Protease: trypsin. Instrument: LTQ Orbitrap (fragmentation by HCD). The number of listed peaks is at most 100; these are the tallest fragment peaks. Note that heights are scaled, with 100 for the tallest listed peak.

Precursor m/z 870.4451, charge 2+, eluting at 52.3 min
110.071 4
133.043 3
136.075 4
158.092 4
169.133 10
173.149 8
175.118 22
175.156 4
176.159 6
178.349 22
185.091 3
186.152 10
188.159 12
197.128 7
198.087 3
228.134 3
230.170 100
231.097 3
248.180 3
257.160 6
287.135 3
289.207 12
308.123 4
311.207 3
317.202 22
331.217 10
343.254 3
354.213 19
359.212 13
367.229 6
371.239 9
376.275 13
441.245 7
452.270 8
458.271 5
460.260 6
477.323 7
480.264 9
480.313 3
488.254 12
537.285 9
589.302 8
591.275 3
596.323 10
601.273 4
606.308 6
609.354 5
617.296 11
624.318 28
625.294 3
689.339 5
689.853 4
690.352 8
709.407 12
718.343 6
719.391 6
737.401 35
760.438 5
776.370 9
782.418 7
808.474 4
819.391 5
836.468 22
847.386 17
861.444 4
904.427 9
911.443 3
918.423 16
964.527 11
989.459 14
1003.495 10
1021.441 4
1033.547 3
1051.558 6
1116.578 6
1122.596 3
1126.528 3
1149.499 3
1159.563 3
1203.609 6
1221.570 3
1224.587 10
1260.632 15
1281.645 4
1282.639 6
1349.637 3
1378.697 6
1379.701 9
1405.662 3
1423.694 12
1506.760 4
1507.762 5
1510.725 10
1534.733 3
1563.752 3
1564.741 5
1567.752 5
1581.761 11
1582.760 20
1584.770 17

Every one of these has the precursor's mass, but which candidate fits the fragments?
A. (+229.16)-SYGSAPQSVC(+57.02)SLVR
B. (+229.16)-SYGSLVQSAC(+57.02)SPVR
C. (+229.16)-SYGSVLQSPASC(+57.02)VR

Answer: B

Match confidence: confident, 99%
Annotated peaks:
133.043 Imm-C(cam)
136.075 Imm-Y
158.092 y_1-NH3
175.118 y_1
230.170 cleaved tag
257.160 y_2-NH3
287.135 internal-QSA
289.207 a_1
308.123 internal-YGS
317.202 b_1
354.213 y_3-NH3
371.239 y_3
441.245 y_4-NH3
452.270 a_2
458.271 y_4
480.264 b_2
537.285 b_3
596.323 a_4
601.273 y_5-NH3
606.308 b_4-H2O
624.318 b_4
689.339 y_6
709.407 a_5
719.391 b_5-H2O
737.401 b_5
776.370 y_7
808.474 a_6
836.468 b_6
861.444 parent-H2O++
904.427 y_8
964.527 b_7
1003.495 y_9
1033.547 b_8-H2O
1051.558 b_8
1116.578 y_10
1122.596 b_9
1203.609 y_11
1260.632 y_12
1423.694 y_13